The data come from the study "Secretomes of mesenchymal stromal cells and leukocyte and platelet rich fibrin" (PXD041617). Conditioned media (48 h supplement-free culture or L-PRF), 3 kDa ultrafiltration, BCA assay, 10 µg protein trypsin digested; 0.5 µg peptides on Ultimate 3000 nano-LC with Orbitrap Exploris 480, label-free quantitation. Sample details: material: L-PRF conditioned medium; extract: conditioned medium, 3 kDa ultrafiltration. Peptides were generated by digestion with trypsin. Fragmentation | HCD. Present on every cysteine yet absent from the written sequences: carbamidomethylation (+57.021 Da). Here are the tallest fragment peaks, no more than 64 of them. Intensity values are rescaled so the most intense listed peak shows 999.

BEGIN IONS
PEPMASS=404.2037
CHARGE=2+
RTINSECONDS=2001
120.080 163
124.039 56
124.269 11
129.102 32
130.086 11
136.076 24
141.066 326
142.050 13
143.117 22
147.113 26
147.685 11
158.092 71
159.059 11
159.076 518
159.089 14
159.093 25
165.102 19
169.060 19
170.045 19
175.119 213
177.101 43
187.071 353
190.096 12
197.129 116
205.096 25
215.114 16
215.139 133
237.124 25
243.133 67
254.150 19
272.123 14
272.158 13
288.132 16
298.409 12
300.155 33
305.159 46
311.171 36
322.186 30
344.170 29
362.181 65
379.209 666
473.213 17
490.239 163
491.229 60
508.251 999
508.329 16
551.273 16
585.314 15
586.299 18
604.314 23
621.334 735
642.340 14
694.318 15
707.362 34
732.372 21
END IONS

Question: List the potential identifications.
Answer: GEIEGFR (firm)

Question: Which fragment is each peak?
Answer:
- 508.251: y4
- 621.334: y5
- 379.209: y3
- 159.076: a2
- 187.071: b2
- 175.119: y1
- 120.080: imm. F
- 490.239: y4-H2O
- 215.139: internal-EI-CO
- 158.092: y1-NH3
- 243.133: internal-EI
- 362.181: y3-NH3
- 491.229: y4-NH3
- 305.159: y2-NH3
- 177.101: internal-GF-CO
- 311.171: y5^2
- 300.155: b3
- 322.186: y2
- 205.096: internal-GF
- 604.314: y5-NH3
- 732.372: y6-H2O
- 169.060: b2-H2O
- 272.158: a3

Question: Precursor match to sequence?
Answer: m/z calculated: 404.2034. Resulting error: +0.7 ppm.

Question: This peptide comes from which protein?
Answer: Transforming growth factor beta-1 proprotein (TGFB1, P01137), residues 212 to 218.